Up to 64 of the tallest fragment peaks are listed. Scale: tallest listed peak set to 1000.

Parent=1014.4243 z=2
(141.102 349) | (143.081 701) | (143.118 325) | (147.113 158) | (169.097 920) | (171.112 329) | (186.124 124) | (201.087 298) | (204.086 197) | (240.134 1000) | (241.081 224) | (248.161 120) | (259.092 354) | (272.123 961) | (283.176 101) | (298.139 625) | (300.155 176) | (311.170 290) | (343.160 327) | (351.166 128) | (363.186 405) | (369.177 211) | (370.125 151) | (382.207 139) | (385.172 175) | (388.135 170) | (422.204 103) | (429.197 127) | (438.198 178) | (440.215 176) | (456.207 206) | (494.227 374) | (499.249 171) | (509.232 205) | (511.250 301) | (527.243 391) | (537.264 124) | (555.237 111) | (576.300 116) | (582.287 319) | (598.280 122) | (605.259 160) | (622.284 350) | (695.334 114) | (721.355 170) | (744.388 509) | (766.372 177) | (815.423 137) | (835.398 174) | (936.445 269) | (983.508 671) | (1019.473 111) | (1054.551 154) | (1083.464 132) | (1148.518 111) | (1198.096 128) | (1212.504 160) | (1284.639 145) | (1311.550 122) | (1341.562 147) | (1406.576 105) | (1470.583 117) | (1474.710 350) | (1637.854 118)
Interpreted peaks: 363.186 y3, 494.227 y4, 622.284 y5, 171.112 b2, 143.118 a2, 936.445 y8, 300.155 b3, 835.398 y7, 388.135 internal EEE, 721.355 y6, 605.259 y5-NH3, 147.113 y1, 370.125 internal EEE-H2O, 1341.562 y11, 429.197 b4, 1148.518 y10-CH4SO, 1406.576 b12
Peptide call: AVEEEEEEM[Oxidation]TNVQMSEK
Confidence: near certain, 99%
Modifications: oxidation on M9
Chemical formula: C80H130N20O37S2
Monoisotopic mass: 2026.8347 Da
Error: -0.3 ppm
Bond coverage: 11 of 16
Organism: Callithrix jacchus
Measured neutral mass: 2026.834 Da
Order not shown by the fragments: A1-V2, E7-M9, S15-E16

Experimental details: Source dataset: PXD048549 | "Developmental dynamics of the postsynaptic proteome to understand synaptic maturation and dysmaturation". The study's record names Callithrix jacchus and Mus musculus. Conditions of this sample: health: normal; time: adult; extract: postsynaptic density fraction. enzyme=trypsin. Fragmentation was carried out by HCD, with Q Exactive HF-X as the instrument.